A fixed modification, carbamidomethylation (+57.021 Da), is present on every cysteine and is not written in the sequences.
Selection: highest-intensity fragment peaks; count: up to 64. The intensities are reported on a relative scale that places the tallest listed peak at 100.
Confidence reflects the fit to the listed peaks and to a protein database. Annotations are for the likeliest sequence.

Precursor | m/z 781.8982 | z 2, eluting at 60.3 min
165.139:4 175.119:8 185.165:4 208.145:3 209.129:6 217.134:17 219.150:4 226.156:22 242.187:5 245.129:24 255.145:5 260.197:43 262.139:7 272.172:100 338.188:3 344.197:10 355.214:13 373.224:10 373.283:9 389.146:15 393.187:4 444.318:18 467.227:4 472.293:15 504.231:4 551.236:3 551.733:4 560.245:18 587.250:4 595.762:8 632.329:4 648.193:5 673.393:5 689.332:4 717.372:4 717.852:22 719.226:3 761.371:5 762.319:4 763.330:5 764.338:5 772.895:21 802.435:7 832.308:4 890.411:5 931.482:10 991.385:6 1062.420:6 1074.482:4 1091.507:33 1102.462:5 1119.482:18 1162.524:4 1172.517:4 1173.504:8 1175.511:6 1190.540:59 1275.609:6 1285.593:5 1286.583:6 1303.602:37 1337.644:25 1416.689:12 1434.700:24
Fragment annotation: y2 +LK 260.20, y3 +L 373.28, y4 +A 444.32, y6 +ND 673.39, y7 +E 802.44, y8 +E 931.48, y9 +C 1091.51, y11 +FV 1337.64, y12 +P 1434.70, y12++ 717.85, b2 +KP 226.16, b3 +F 373.22, b4 +V 472.29, b5 +C 632.33, b6 +E 761.37, b7 +E 890.41, b9 +ND 1119.48, b9++ 560.25, b10++ +A 595.76, b11 +L 1303.60, b12 +L 1416.69, y2-H2O 242.19, y9-NH3 1074.48, b2-H2O 208.15, b2-NH3 209.13, b3-H2O 355.21, b9-NH3 1102.46, b9-H2O++ 551.24, b9-NH3++ 551.73, b10-H2O 1172.52, b10-NH3++ 587.25, b11-H2O 1285.59, b11-NH3 1286.58, a11 1275.61, parent-H2O++ 772.90, PF-CO internal 217.13, PF internal 245.13, PFV internal 344.20, PFVC internal 504.23, PFVCEE internal 762.32
Candidate peptides: {"KPFVCEENDALLK": 0.99}
Mods: only the fixed ones; Chemical formula: C69H111N17O22S; Precursor error: +0.5 ppm; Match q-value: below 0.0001; Protein's organism: Bombyx mori

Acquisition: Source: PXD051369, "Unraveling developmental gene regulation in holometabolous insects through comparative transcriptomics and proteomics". The analysed material came from Bombyx mori. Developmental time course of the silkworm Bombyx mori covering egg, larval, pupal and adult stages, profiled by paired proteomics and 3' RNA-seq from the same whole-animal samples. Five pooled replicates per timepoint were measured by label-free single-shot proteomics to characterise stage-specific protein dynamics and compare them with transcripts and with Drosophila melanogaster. Digest: trypsin. MS instrument: Orbitrap Exploris 480 | fragmentation: HCD.